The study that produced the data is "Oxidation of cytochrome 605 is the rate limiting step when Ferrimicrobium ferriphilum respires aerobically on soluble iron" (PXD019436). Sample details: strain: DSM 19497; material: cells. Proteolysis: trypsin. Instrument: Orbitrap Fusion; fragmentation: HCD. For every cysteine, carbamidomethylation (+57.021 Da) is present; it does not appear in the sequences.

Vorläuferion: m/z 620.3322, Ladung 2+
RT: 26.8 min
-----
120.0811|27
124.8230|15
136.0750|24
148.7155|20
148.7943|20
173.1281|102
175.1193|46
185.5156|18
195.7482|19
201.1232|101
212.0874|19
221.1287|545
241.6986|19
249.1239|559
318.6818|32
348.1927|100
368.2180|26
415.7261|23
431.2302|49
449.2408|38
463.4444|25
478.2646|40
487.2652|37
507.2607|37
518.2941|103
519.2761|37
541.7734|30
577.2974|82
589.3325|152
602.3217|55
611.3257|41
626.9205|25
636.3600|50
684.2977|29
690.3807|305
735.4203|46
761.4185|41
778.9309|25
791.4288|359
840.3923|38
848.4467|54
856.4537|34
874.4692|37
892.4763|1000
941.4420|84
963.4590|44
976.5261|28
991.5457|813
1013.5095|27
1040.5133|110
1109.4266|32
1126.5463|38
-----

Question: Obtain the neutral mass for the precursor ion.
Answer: Neutral mass: 1238.650 Da; formula: (m/z − 1.00728) × 2.

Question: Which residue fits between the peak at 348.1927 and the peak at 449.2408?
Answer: The gap amounts to 101.0481; the matching residue is threonine (T) at residue mass 101.0477.

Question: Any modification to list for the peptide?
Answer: Negative.

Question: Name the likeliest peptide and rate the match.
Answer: TFVTTTATIER (confidence 0.99)

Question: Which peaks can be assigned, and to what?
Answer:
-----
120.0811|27 [immonium F]
124.8230|15 [n/a]
136.0750|24 [n/a]
148.7155|20 [n/a]
148.7943|20 [n/a]
173.1281|102 [VT-28 internal]
175.1193|46 [y1]
185.5156|18 [n/a]
195.7482|19 [n/a]
201.1232|101 [VT internal]
212.0874|19 [n/a]
221.1287|545 [a2]
241.6986|19 [n/a]
249.1239|559 [b2]
318.6818|32 [n/a]
348.1927|100 [b3]
368.2180|26 [n/a]
415.7261|23 [n/a]
431.2302|49 [b4-18]
449.2408|38 [b4]
463.4444|25 [n/a]
478.2646|40 [n/a]
487.2652|37 [n/a]
507.2607|37 [n/a]
518.2941|103 [y4]
519.2761|37 [n/a]
541.7734|30 [n/a]
577.2974|82 [n/a]
589.3325|152 [y5]
602.3217|55 [n/a]
611.3257|41 [precursor-18^2]
626.9205|25 [n/a]
636.3600|50 [n/a]
684.2977|29 [n/a]
690.3807|305 [y6]
735.4203|46 [n/a]
761.4185|41 [n/a]
778.9309|25 [n/a]
791.4288|359 [y7]
840.3923|38 [n/a]
848.4467|54 [n/a]
856.4537|34 [n/a]
874.4692|37 [y8-18]
892.4763|1000 [y8]
941.4420|84 [n/a]
963.4590|44 [n/a]
976.5261|28 [n/a]
991.5457|813 [y9]
1013.5095|27 [n/a]
1040.5133|110 [n/a]
1109.4266|32 [n/a]
1126.5463|38 [n/a]
-----
Probable second peptide in the scan: RHGSVVVYDSALTETAR (3+, m/z 620.99): y5 577.2974, b6 636.3600, y7 761.4185, y8 848.4467, y10 1126.5463